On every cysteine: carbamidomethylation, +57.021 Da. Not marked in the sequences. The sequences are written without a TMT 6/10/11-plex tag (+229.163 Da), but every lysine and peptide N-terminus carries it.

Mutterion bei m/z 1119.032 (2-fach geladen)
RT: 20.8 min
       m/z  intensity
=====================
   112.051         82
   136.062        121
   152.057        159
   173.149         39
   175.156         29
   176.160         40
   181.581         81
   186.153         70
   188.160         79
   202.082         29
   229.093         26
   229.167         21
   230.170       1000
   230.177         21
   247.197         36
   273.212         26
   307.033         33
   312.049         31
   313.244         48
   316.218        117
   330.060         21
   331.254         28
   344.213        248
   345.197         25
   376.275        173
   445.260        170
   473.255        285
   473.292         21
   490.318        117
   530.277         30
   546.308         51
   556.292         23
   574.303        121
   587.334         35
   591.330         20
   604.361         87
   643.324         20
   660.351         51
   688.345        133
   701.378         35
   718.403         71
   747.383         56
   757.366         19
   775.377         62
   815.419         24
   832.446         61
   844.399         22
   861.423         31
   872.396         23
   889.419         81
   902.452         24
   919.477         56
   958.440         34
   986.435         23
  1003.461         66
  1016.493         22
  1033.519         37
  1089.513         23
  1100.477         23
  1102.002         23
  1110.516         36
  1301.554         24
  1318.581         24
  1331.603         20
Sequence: NETNSNNNSNSNNNNK (confidence 99%)
Molecular formula: C80[13C]8H143N29[15N]2O37 | Theoretical neutral mass: 2236.0470 Da | Explained intensity: 75% | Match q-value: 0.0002 | Neutral mass: 2236.049 Da | Order taken from the database: N8-S9
Peak assignments: 202.08 -> int. NS, 229.09 -> int. NN, 230.17 -> cleaved tag, 316.22 -> a1, 344.21 -> b1, 376.28 -> y1, 445.26 -> a2, 473.26 -> b2, 473.29 -> y2-NH3, 490.32 -> y2, 546.31 -> a3, 556.29 -> b3-H2O, 574.30 -> b3, 587.33 -> y3-NH3, 604.36 -> y3, 660.35 -> a4, 688.35 -> b4, 701.38 -> y4-NH3, 718.40 -> y4, 747.38 -> a5, 757.37 -> b5-H2O, 775.38 -> b5, 815.42 -> y5-NH3, 832.45 -> y5, 861.42 -> a6, 872.40 -> b6-NH3, 889.42 -> b6, 902.45 -> y6-NH3, 919.48 -> y6, 986.44 -> b7-NH3, 1003.46 -> b7, 1016.49 -> y7-NH3, 1033.52 -> y7, 1100.48 -> b8-NH3, 1110.52 -> p-NH3++, 1301.55 -> b10-NH3, 1318.58 -> b10, 1331.60 -> y10-NH3

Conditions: Taxonomy: Plasmodium falciparum 3D7. Experimental condition: strain: 3D7 DiCre PP7-HA:loxP; material: schizonts (saponin-lysed parasite pellet); medium: RPMI 1640 with Albumax II in human erythrocytes; extract: SMOAC phosphopeptide enrichment, basic reversed-phase fractionation; tmt channels: vehicle (DMSO) vs rapamycin-induced PP7 disruption, 5 each; fraction: fraction 4. Protein cleavage by trypsin. Instrument = Orbitrap Eclipse; fragmentation = HCD.